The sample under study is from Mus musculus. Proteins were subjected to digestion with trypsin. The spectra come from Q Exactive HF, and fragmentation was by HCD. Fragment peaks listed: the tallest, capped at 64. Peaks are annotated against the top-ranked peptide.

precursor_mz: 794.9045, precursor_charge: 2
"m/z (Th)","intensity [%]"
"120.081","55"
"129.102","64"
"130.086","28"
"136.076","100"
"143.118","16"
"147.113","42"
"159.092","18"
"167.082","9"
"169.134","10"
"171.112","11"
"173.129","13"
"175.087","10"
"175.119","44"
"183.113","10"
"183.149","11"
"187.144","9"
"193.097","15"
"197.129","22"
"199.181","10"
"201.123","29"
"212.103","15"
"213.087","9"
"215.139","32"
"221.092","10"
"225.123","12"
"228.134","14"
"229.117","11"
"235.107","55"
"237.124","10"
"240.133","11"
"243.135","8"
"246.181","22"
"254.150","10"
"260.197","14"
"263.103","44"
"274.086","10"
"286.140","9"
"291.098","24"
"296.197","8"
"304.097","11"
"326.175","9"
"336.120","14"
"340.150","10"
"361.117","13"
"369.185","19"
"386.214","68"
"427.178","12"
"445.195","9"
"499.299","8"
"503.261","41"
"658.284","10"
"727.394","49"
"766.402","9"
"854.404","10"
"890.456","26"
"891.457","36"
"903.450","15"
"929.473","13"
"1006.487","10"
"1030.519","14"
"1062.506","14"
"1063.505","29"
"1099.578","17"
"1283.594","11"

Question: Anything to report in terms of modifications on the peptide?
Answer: None.

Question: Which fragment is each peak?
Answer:
147.11  y1
246.18  y2
766.40  y6
903.45  y7
1099.58  y9
263.10  b2
129.10  y1-H2O
130.09  y1-NH3
235.11  a2
120.08  F immonium
136.08  Y immonium

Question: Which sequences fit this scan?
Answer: {"DFINPVHYDLEVK": 0.99}

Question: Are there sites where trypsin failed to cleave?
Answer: No missed sites.

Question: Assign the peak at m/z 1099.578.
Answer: That's y9 at m/z 1099.578, in other words the last 9 residues (PVHYDLEVK), charge 1+.

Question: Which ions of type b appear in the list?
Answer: b2.

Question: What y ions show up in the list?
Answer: y1, y2, y6, y7 and y9.